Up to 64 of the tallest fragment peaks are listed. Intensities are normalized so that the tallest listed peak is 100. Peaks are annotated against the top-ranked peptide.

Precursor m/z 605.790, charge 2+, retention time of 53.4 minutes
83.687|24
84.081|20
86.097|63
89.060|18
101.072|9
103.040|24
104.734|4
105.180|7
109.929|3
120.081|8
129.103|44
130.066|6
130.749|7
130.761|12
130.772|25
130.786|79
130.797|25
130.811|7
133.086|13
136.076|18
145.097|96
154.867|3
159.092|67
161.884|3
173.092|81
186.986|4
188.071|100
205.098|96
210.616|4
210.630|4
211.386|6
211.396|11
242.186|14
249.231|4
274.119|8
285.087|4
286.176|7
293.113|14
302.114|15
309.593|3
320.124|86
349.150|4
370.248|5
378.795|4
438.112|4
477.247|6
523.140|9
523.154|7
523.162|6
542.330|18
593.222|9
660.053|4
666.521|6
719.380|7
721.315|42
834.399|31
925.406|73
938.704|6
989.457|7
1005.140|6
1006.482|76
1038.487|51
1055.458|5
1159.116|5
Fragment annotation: 84.081: immonium K-NH3, 86.097: immonium L/I, 101.072: immonium Q, 136.076: immonium Y, 145.097: a2, 159.092: immonium W, 173.092: b2, 205.098: y1, 242.186: internal IK, 286.176: b3, 293.113: internal YE, 302.114: y2-H2O, 320.124: y2, 349.150: internal QGY, 370.248: internal IKQ, 477.247: internal KQGY, 542.330: b5, 925.406: y7, 989.457: b9-NH3, 1006.482: b9, 1038.487: y8
Likeliest peptide: TAIKQGYEDW
Confidence: near certain, 99%
Modified residues: none
Monoisotopic mass: 1209.5666 Da
Residues whose order the peaks leave open: T1-A2, K4-Q5, G6-E8

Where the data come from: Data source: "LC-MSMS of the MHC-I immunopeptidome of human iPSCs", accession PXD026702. The biological material was derived from Homo sapiens. Sample details: strain: Fibro-iPSC; material: cells; treatment: interferon gamma; dose: 40 ng/mL; time: 72 hours; extract: MHC class I immunoprecipitation (W6/32). Measurement was carried out with no protease digestion. Acquisition was done on Q Exactive HF.